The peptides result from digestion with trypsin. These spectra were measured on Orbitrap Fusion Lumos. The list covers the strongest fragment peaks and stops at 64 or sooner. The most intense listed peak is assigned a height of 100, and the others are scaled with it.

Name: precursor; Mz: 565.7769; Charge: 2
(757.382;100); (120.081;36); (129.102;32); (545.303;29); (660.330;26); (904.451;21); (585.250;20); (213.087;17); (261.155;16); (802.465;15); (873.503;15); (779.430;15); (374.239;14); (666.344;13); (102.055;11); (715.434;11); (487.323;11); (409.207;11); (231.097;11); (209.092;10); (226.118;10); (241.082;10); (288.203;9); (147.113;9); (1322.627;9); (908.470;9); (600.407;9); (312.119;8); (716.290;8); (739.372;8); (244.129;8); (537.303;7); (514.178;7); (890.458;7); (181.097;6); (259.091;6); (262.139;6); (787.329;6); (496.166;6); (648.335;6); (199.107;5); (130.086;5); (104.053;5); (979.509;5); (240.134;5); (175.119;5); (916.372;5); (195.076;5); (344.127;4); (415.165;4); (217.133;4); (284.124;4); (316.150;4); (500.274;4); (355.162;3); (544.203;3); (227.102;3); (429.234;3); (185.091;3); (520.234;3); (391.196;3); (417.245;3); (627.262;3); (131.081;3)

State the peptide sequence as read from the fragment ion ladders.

The precursor's neutral mass is 1129.539 Da, given m/z 565.7769 and charge 2+.

y ladder, read from the C-terminal end, beginning with water plus a proton (19.018):
y1 175.119: +156.101 = R
y2 288.203: +113.084 = L/I
y3 417.245: +129.042 = E
y? 545.303: +128.058 = a gap, perhaps Q, or A + G
y? 660.330: +115.027 = D
y? 757.382: +97.052 = P
y? 904.451: +147.069 = F
Interval from the last y ion to the full peptide (MH+): 226.10 = a gap, perhaps E + P

These singly charged ions give only part of the sequence: [226.10]FPD[128.058]ELR. Leu and Ile weigh the same, so both are written L.

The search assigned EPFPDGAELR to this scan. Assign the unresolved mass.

EP weighs 226.095, for the gap of 226.10.
GA weighs 128.059, for the gap of 128.058.
Calculated mass 1129.540 Da; observed 1129.539 Da.

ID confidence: confident, 99%
Ions assigned: y1 (175.119) | y2 (288.203) | y3 (417.245) | y5 (545.303) | y6 (660.330) | y7 (757.382) | y8 (904.451) | b2 (227.102) | y7-H2O (739.372) | b2-H2O (209.092) | a1 (102.055) | a2 (199.107) | imm. F (120.081)
Apparently also in the isolation window: EEASDLLLNK (2+, m/z 566.30): y1 (147.113) | b2 (259.091) | y2 (261.155) | y3 (374.239) | y4 (487.323) | y5 (600.407) | y6 (715.434) | y7 (802.465) | y8 (873.503)